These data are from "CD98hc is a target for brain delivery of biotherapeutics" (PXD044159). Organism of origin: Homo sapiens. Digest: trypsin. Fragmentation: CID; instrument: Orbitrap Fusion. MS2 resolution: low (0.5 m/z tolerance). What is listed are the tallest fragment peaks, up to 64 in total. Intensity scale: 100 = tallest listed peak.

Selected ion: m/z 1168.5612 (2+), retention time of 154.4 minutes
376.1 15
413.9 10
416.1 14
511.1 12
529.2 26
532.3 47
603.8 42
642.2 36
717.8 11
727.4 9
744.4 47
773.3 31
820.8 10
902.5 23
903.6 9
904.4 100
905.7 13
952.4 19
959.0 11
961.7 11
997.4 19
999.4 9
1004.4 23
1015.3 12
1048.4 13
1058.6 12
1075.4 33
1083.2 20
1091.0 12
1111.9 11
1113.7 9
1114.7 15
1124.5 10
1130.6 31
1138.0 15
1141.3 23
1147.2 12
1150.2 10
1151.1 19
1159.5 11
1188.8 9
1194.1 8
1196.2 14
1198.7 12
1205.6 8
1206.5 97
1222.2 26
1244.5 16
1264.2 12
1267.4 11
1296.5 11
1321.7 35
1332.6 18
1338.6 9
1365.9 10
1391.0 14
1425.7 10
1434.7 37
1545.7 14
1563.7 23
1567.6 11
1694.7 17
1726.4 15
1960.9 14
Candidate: (ac)-ATQADLMELDMAMEPDRK(tmt) (prob. 0.99)
Mods: acetylation on the N-terminus and a TMT 6/10/11-plex tag on K18; Precursor error: +0.7 ppm; Explained intensity: 59%; Bonds covered: 11 of 17; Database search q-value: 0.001; Order not fixed by the main ion series: A1-D5, M13-E14, P15-D16
Interpreted peaks:
376.1 15 y1
413.9 10 n/a
416.1 14 n/a
511.1 12 b5-18
529.2 26 b5
532.3 47 y2
603.8 42 n/a
642.2 36 b6
717.8 11 y10(2+)
727.4 9 y4-17
744.4 47 y4
773.3 31 b7
820.8 10 n/a
902.5 23 n/a
903.6 9 n/a
904.4 100 y13(2+)
905.7 13 n/a
952.4 19 n/a
959.0 11 n/a
961.7 11 n/a
997.4 19 b9-18 or y15(2+)
999.4 9 n/a
1004.4 23 y6
1015.3 12 b9
1048.4 13 n/a
1058.6 12 y7-17
1075.4 33 y7
1083.2 20 n/a
1091.0 12 n/a
1111.9 11 n/a
1113.7 9 n/a
1114.7 15 n/a
1124.5 10 n/a
1130.6 31 b10
1138.0 15 n/a
1141.3 23 n/a
1147.2 12 n/a
1150.2 10 n/a
1151.1 19 n/a
1159.5 11 precursor-18(2+)
1188.8 9 n/a
1194.1 8 n/a
1196.2 14 n/a
1198.7 12 n/a
1205.6 8 n/a
1206.5 97 y8
1222.2 26 n/a
1244.5 16 b11-17
1264.2 12 n/a
1267.4 11 n/a
1296.5 11 n/a
1321.7 35 y9
1332.6 18 b12
1338.6 9 n/a
1365.9 10 n/a
1391.0 14 n/a
1425.7 10 n/a
1434.7 37 y10
1545.7 14 y11-18
1563.7 23 y11
1567.6 11 n/a
1694.7 17 y12
1726.4 15 n/a
1960.9 14 b17